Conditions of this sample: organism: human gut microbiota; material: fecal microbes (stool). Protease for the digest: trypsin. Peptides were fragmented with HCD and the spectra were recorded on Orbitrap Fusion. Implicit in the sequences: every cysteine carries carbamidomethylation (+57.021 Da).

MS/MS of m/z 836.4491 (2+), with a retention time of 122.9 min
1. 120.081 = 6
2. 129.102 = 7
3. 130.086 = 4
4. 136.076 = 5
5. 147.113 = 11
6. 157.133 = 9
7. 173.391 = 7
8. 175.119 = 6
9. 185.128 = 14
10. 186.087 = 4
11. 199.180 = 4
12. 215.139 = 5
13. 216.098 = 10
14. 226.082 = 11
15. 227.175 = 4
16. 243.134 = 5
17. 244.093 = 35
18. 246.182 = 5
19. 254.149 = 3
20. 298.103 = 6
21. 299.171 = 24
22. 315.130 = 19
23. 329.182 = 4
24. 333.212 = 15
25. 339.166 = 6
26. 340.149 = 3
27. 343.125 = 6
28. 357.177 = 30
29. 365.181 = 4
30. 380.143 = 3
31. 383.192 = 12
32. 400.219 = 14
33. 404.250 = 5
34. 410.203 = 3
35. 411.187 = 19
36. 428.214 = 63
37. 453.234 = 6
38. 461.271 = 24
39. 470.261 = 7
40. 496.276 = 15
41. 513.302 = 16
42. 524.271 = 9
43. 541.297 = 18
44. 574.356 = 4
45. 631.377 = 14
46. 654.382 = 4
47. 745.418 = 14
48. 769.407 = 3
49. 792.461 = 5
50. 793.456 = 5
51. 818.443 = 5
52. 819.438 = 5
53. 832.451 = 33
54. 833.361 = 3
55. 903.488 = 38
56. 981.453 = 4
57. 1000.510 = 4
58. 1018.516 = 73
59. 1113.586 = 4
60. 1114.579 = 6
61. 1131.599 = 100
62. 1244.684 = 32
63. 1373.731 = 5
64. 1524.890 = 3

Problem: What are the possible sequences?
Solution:
- LANEILDASNGLGASVK: 99%

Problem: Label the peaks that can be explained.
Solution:
- 129.102: y_1-H2O
- 130.086: y_1-NH3
- 147.113: y_1
- 157.133: a_2
- 185.128: b_2
- 186.087: int(AN)
- 199.180: int(IL-CO)
- 215.139: int(EI-CO)
- 216.098: int(GAS)
- 226.082: int(NE-H2O)
- 227.175: int(IL)
- 243.134: int(EI)
- 244.093: int(NE)
- 246.182: y_2
- 299.171: b_3
- 315.130: int(ANE)
- 329.182: int(LGAS)
- 333.212: y_3
- 339.166: int(NEI-H2O)
- 357.177: int(NEI)
- 400.219: a_4
- 404.250: y_4
- 410.203: b_4-H2O
- 411.187: b_4-NH3
- 428.214: b_4
- 461.271: y_5
- 470.261: int(NEIL)
- 513.302: a_5
- 524.271: b_5-NH3
- 541.297: b_5
- 574.356: y_6
- 631.377: y_7
- 654.382: b_6
- 745.418: y_8
- 769.407: b_7
- 832.451: y_9
- 903.488: y_10
- 1000.510: y_11-H2O
- 1018.516: y_11
- 1113.586: y_12-H2O
- 1114.579: y_12-NH3
- 1131.599: y_12
- 1244.684: y_13
- 1373.731: y_14

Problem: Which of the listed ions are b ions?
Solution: b2, b3, b4, b5, b6 and b7.

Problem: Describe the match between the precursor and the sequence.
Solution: The computed m/z is 836.4492; the error is therefore -0.2 ppm.